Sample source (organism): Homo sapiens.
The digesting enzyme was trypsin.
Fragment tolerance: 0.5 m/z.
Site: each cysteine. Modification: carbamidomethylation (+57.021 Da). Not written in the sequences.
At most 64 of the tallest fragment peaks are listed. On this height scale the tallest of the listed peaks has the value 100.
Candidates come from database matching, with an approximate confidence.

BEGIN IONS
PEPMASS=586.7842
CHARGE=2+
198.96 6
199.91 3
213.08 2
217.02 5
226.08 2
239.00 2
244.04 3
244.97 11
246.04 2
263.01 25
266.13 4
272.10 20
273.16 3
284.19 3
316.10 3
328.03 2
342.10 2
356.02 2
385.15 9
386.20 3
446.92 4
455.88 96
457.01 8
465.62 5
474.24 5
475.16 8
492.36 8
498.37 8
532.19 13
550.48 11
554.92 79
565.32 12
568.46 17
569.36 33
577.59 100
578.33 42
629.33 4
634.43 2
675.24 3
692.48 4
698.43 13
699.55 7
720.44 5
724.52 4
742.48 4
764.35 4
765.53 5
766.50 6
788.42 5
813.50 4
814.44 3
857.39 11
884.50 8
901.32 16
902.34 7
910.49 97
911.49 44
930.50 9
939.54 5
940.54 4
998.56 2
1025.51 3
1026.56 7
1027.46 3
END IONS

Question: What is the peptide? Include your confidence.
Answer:
- M(+15.99)DPDLSLTHK 0.99

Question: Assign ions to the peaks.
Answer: b2-H2O = 244.97, b2 = 263.01, y2-H2O = 266.13, y2 = 284.19, b3-H2O = 342.10, y3 = 385.15, y3 isotope = 386.20, y8++ = 455.88, b4 = 475.16, y4 = 498.37, y5-NH3 = 568.46, precursor-H2O++ = 577.59, b6 = 675.24, y6 = 698.43, y6 isotope = 699.55, b7 = 788.42, y7 = 813.50, y7 isotope = 814.44, y8 = 910.49, y8 isotope = 911.49, y9 = 1025.51, b9 = 1026.56, b9 isotope = 1027.46